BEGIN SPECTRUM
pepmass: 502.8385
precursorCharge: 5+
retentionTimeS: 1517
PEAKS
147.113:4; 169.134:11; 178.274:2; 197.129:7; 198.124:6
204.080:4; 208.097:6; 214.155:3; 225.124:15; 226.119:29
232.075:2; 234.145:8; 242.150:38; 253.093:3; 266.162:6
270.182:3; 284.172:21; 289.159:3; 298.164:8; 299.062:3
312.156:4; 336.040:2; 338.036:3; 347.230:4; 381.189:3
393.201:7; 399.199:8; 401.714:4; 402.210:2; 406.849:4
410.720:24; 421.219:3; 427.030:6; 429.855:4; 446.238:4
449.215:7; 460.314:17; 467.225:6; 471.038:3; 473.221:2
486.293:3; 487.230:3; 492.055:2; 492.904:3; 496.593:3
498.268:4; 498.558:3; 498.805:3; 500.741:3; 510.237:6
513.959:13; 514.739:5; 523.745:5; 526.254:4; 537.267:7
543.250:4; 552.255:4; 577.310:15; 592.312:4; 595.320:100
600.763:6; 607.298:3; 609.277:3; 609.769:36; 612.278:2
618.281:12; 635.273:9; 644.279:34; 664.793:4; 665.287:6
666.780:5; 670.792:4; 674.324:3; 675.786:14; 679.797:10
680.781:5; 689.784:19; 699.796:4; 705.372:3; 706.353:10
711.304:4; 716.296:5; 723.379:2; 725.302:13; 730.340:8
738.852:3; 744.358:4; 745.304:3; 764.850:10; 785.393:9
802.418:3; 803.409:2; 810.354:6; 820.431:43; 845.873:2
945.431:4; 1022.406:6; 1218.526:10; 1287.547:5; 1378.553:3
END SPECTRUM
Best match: IQPVSWHHSGGTGDC[Carbamidomethyl]APQPVDHK
Match confidence: almost certain, 99%
Modified residues: carbamidomethylation on C15; Formula: C108H160N34O34S; Monoisotopic mass: 2509.1557 Da; Precursor error: +0.2 ppm; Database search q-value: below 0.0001; Protein's organism: Homo sapiens; Residues the ladder does not order: I1-Q2, P3-T12, G13-D14
Fragment annotation: 595.320 y5 | 820.431 y7 | 242.150 b2 | 226.119 int. QP | 410.720 y7²⁺ | 284.172 y2 | 225.124 b2-NH3 | 577.310 y5-H2O | 169.134 int. PV-CO | 706.353 y6-NH3 | 730.340 b14²⁺ | 399.199 y3 | 298.164 y5²⁺ | 197.129 int. PV | 449.215 int. PVDH | 537.267 int. PQPVD | 266.162 y2-H2O | 810.354 b15²⁺ | 198.124 int. QP-CO | 312.156 int. PVD | 147.113 y1 | 498.268 y4 | 446.238 y8²⁺ | 401.714 y7-H2O²⁺ | 744.358 int. PVSWHH | 204.080 int. C[Carbamidomethyl]A-CO | 711.304 y14-NH3²⁺ | 526.254 y9²⁺ | 253.093 int. DH | 487.230 b14³⁺ | 607.298 int. PVSWH | 381.189 y3-H2O | 674.324 int. PQPVDH | 802.418 y7-H2O | 289.159 y5-H2O²⁺ | 214.155 a2 | 705.372 y6-H2O | 803.409 y7-NH3 | 232.075 int. C[Carbamidomethyl]A | 845.873 b16²⁺ | 723.379 y6 | 402.210 y7-NH3²⁺ | 612.278 y11²⁺

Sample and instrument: Species in the dataset: Homo sapiens and Mus musculus. Sample details: genotype: JMJD5 wild type. Enzyme used for proteolysis: trypsin. Recorded with HCD fragmentation (instrument: Orbitrap Fusion Lumos).